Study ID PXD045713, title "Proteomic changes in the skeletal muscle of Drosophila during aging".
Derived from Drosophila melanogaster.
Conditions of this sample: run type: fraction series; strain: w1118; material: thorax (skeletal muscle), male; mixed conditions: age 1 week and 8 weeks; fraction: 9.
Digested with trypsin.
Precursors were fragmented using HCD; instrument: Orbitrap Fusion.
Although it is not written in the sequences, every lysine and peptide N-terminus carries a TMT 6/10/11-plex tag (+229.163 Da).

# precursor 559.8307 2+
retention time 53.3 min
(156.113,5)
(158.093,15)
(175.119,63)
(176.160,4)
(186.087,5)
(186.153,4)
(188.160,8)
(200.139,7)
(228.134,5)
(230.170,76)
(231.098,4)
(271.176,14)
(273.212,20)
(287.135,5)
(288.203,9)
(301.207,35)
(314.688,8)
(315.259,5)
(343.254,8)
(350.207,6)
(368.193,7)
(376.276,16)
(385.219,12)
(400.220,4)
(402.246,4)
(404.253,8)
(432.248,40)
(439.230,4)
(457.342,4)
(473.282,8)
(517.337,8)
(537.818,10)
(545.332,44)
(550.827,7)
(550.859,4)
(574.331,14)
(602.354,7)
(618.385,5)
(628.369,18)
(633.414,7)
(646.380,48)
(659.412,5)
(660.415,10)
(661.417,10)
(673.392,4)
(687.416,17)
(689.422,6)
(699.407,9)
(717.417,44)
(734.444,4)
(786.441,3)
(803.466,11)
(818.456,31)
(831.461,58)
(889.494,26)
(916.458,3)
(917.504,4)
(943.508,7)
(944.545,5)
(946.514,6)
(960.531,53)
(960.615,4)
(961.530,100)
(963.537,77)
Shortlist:
1. AMLTANLR, 0.99
Mods: only the fixed ones
Calculated mass: 1117.6481 Da
Precursor mass error: -1.1 ppm
Share of listed intensity explained: 60%
Bonds covered: 7 of 7
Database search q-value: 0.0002
From protein: Clathrin heavy chain (Chc, P29742)
Organism: Drosophila melanogaster
Ions assigned: 175.12 (y1), 288.20 (y2), 402.25 (y3), 473.28 (y4), 574.33 (y5), 687.42 (y6), 818.46 (y7), 301.21 (b1), 432.25 (b2), 545.33 (b3), 646.38 (b4), 717.42 (b5), 831.46 (b6), 944.55 (b7), 158.09 (y1-NH3), 271.18 (y2-NH3), 385.22 (y3-NH3), 628.37 (b4-H2O), 699.41 (b5-H2O), 273.21 (a1), 404.25 (a2), 517.34 (a3), 618.39 (a4), 689.42 (a5), 803.47 (a6), 550.83 (precursor-H2O++), 186.09 (int AN), 200.14 (int NL-CO), 228.13 (int NL), 287.14 (int TAN), 400.22 (int LTAN), 230.17 (intact tag)